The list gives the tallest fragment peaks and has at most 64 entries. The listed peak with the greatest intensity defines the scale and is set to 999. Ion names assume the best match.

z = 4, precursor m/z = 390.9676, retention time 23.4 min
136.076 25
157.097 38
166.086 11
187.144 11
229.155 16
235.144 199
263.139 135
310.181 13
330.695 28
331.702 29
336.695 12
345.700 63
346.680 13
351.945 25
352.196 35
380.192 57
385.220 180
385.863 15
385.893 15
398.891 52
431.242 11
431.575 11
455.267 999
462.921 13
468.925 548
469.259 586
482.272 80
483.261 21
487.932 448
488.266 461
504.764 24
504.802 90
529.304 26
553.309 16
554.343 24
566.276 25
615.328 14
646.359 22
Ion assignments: 529.30 -> y(9)++, 398.89 -> y(10)+++, 646.36 -> y(11)++, 431.24 -> y(11)+++, 468.93 -> y(12)+++, 351.95 -> y(12)++++, 487.93 -> y(13)+++, 157.10 -> b(2), 385.22 -> internal VER, 352.20 -> y(12)++++ isotope, 431.58 -> y(11)+++ isotope, 469.26 -> y(12)+++ isotope, 488.27 -> y(13)+++ isotope
Proposed peptide: VGP[Oxidation]PHGIQVERDKL
Conf.: 30%
Other possibilities: VGPP[Oxidation]HGIQVERDKL (5%)
The fragments leave the site open.
Observed mass: 1559.841 Da

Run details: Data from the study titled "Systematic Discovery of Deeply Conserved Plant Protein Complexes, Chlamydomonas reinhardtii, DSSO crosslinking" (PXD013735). Source species: Chlamydomonas reinhardtii. Native lysate fractionated on BioSep SEC-s-4000; fractions crosslinked with 0.5 mM DSSO for 1 h, ultrafiltered, reduced/alkylated, digested with trypsin or chymotrypsin, C18 desalted; Orbitrap Fusion Lumos, 135 min data-dependent MS2 (CID) and MS3 (HCD) crosslink method. The sample: run type: fraction series; strain: UTEX 90; material: whole-cell native extract; treatment: DSSO crosslinking (0.5 mM, 1 hour); extract: size exclusion chromatography fraction of native extract; fraction: SEC fraction 14. Proteins were proteolysed with chymotrypsin. MS instrument: Orbitrap Fusion Lumos | fragmentation: CID.